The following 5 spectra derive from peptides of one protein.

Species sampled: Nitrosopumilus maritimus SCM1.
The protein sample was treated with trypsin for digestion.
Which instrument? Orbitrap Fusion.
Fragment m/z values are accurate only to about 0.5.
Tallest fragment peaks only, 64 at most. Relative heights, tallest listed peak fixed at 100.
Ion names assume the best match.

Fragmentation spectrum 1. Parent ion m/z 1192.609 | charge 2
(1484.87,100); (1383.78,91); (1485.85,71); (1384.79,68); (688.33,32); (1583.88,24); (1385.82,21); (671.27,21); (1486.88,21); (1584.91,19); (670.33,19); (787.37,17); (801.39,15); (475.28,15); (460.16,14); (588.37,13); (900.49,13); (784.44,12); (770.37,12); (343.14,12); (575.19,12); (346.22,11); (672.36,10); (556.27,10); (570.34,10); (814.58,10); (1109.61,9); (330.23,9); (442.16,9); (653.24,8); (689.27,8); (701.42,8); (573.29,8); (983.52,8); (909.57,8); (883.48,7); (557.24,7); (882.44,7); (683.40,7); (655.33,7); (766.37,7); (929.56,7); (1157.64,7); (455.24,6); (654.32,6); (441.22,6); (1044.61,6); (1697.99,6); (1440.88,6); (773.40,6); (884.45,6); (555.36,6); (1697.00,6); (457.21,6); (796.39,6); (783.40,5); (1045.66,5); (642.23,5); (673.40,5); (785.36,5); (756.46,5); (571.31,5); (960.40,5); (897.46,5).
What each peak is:
y3+ +AQK 346.22
y4+ +E 475.28
y5+ +L 588.37
y6+ +L 701.42
y7+ +L 814.58
y8+ +D 929.56
y9+ +D 1044.61
y10+ +I 1157.64
y12+ +PE 1383.78
y13+ +T 1484.87
y14+ +V 1583.88
y15+ +L 1697.00
b3+ +IDT 330.23
b5+ +EN 573.29
b6+ +D 688.33
b7+ +L 801.39
b8+ +V 900.49
y4-H2O+ 457.21
b4-H2O+ 441.22
b5-H2O+ 555.36
b5-NH3+ 556.27
b6-H2O+ 670.33
b6-NH3+ 671.27
b7-H2O+ 783.40
b7-NH3+ 784.44
b8-H2O+ 882.44
b8-NH3+ 883.48
b9-H2O+ 983.52
a7+ 773.40
y5-H2O+ or y10-H2O++ 570.34
b6-NH3+ M+1 672.36
b6+ M+1 689.27
b7-NH3+ M+1 785.36
y12+ M+1 1384.79
y13+ M+1 1485.85
y14+ M+1 1584.91
y15+ M+1 1697.99
Candidates: {"IDTENDLVTPEIDDLLLEAQK": "almost certain"}

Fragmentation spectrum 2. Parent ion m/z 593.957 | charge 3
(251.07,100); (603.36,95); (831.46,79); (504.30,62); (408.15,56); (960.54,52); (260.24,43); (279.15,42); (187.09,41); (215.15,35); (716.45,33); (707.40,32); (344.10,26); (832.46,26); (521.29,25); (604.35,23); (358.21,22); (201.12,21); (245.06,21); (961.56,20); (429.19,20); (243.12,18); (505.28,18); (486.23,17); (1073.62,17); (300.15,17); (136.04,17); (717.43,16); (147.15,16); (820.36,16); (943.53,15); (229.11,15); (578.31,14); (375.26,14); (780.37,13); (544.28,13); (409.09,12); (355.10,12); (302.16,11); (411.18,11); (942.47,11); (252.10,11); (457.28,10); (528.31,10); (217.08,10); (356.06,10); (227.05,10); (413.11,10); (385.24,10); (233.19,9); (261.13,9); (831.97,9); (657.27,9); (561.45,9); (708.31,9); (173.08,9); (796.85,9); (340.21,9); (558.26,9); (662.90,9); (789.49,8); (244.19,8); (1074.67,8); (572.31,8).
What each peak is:
y1+ +K 147.15
y2+ +L 260.24
y3+ +D 375.26
y4+ +E 504.30
y5+ +V 603.36
y6+ +L 716.45
y7+ +D 831.46
y8+ +E 960.54
y9+ +I 1073.62
b2+ +DY 279.15
b3+ +E 408.15
b4+ +I 521.29
b5+ +G 578.31
b6+ +E 707.40
b7+ +I 820.36
b7++ 411.18
y3-NH3+ 358.21
y8-NH3+ 943.53
a2+ 251.07
Y immonium 136.04
b3+ M+1 409.09
y4+ M+1 505.28
y5+ M+1 604.35
b6+ M+1 708.31
y6+ M+1 717.43
y8+ M+1 961.56
y9+ M+1 1074.67
Candidates: {"DYEIGEIEDLVEDLK": "almost certain"}

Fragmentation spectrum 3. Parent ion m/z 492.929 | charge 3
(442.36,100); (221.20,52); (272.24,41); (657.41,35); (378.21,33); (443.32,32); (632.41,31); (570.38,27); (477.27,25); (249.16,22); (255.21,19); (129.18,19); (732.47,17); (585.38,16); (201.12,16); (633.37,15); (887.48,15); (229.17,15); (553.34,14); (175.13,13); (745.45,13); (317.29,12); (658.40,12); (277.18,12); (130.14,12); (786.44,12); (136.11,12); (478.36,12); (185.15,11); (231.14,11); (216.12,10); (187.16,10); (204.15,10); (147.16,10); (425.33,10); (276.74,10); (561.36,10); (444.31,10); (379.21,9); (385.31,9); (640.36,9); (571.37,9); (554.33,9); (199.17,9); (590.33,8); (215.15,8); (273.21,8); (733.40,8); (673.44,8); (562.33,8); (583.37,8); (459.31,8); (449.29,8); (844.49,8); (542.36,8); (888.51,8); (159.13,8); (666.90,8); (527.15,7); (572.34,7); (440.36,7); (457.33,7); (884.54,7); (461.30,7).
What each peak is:
y1+ +R 175.13
y2+ +P 272.24
y3+ +I 385.31
y4+ +G 442.36
y5+ +Q 570.38
y6+ +S 657.41
y7+ +E 786.44
y8+ +T 887.48
b2+ +TF 249.16
b3+ +E 378.21
b4+ +V 477.27
b5+ +I 590.33
y2-NH3+ 255.21
y4-NH3+ 425.33
y5-NH3+ 553.34
y6-NH3+ 640.36
b2-H2O+ 231.14
b4-H2O+ 459.31
b6-H2O+ 673.44
a2+ 221.20
a4+ 449.29
b3+ M+1 379.21
y4+ M+1 443.32
y5+ M+1 571.37
y6+ M+1 658.40
y8+ M+1 888.51
Candidates: {"TFEVITESQGIPR": "almost certain"}

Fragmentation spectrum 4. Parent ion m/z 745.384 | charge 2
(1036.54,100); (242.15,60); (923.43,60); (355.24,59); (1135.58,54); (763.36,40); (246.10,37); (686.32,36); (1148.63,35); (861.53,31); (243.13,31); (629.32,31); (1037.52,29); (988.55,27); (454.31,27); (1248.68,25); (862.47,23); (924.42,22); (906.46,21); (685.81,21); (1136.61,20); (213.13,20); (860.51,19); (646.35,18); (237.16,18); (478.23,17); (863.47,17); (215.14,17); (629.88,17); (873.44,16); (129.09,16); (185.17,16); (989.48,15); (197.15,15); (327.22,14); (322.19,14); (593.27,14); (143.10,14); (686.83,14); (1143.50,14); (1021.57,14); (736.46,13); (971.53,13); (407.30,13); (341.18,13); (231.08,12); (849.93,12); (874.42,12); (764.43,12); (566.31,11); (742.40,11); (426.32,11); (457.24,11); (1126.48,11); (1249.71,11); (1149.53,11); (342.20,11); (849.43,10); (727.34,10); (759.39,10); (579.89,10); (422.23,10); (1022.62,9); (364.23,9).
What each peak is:
y4+ 478.23
y5+ +D 593.27
y7+ +GI 763.36
y8+ +C[+57.0215] 923.43
y9+ +I 1036.54
y10+ +V 1135.58
y11+ +L 1248.68
b2+ +AA 143.10
b3+ +V 242.15
b4+ +L 355.24
b5+ +V 454.31
b7+ +IC[+57.0215] 727.34
y1-H2O+ 129.09
a4+ 327.22
a5+ 426.32
precursor-H2O++ 736.46
y7+ M+1 764.43
y8+ M+1 924.42
y9+ M+1 1037.52
y10+ M+1 1136.61
y11+ M+1 1249.71
Candidates: {"AAVLVIC[+57.0215]GIDDSEK": "almost certain"}

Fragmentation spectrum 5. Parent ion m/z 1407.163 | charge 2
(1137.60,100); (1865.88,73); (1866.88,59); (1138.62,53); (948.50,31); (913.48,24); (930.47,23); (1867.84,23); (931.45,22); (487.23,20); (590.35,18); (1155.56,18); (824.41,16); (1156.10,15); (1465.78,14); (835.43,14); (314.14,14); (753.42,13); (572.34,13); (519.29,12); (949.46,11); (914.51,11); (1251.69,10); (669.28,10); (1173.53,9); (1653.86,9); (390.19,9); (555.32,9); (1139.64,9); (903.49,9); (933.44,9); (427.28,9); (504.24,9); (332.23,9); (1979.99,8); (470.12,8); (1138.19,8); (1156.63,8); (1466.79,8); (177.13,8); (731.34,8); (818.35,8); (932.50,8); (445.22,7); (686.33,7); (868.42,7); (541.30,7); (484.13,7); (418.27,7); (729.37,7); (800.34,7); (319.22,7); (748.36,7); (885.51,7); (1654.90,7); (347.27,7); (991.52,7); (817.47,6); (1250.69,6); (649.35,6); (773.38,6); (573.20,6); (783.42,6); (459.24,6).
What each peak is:
y3+ +EAK 347.27
y4+ +A 418.27
y5+ +T 519.29
y6+ +A 590.35
y7+ +Y 753.42
y8+ +A 824.41
y11+ +PSE 1137.60
y12+ +I 1250.69
y14+ +SQ 1465.78
y16+ +GM 1653.86
y18+ +PD 1865.88
y18++ 933.44
y22++ 1155.56
b3+ +GFN 319.22
b4+ +A 390.19
b5+ +N 504.24
b7+ +PF 748.36
b8+ +S 835.43
b9+ +I 948.50
y6-H2O+ 572.34
b5-NH3+ 487.23
b7-NH3+ 731.34
b8-H2O+ 817.47
b8-NH3+ 818.35
b9-H2O+ 930.47
a2+ 177.13
y6-H2O+ M+1 573.20
b9+ M+1 949.46
y14+ M+1 1466.79
y16+ M+1 1654.90
y18+ M+1 1866.88
Candidates: {"GFNANPFSIPDGMSQIPSEAYATAEAK": "almost certain"}

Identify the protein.
A-type ATP synthase subunit I (Nmar_1693, A9A2R2).

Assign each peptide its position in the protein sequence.
IDTENDLVTPEIDDLLLEAQK (34-54), DYEIGEIEDLVEDLK (88-102), AAVLVICGIDDSEK (190-203), GFNANPFSIPDGMSQIPSEAYATAEAK (210-236), TFEVITESQGIPR (338-350).

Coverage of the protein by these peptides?
They cover 13% of the protein, 90 of its 699 residues.